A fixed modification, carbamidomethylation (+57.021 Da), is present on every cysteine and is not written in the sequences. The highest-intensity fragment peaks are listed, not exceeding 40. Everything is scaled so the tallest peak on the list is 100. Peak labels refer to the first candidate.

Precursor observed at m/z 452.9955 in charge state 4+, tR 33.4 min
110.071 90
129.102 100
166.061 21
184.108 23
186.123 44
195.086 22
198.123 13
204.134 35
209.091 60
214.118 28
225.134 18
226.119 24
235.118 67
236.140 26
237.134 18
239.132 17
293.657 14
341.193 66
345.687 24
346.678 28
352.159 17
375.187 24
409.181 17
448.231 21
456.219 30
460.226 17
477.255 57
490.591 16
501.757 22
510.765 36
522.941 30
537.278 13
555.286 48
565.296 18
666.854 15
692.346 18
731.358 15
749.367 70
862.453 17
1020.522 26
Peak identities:
129.10,y1-H2O
110.07,imm H
749.37,y7
235.12,PH internal
341.19,y3
477.26,b4
555.29,y5
186.12,y2-H2O
510.77,y10²⁺
204.13,y2
456.22,y4
522.94,y15³⁺
214.12,VN internal
346.68,y6²⁺
1020.52,y10
226.12,b2-NH3
375.19,y7²⁺
345.69,b6²⁺
195.09,GH internal
501.76,y10-H2O²⁺
448.23,PHVN internal
237.13,HV internal
225.13,b2-H2O
692.35,y6
239.13,b4²⁺
352.16,HVD internal
862.45,y8
460.23,b4-NH3
409.18,GHVD internal
490.59,y14³⁺
666.85,y13²⁺
731.36,y7-H2O
537.28,y5-H2O
Candidate sequences:
1) NKPHVNVGTIGHVDHGK (99%)
Formula: C78H125N27O23; Calculated monoisotopic mass: 1807.9442 Da; Precursor error: +4.8 ppm; Matched intensity: 86%; Cleavages seen: 12 of 16; Precursor neutral mass: 1807.953 Da; Residues whose order the peaks leave open: N1-K2, V5-N6, G8-T9, G16-K17

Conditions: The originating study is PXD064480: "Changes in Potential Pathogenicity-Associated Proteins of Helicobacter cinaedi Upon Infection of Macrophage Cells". Sample organism: Helicobacter cinaedi CCUG 18818 = ATCC BAA-847. Proteome of Helicobacter cinaedi strain BAA-847 was profiled under standard culture conditions and after 24 h infection of M1-type macrophages derived from donor blood, to find proteins linked to pathogenicity and foam cell formation. Digested with trypsin. MS/MS acquired on Q Exactive HF.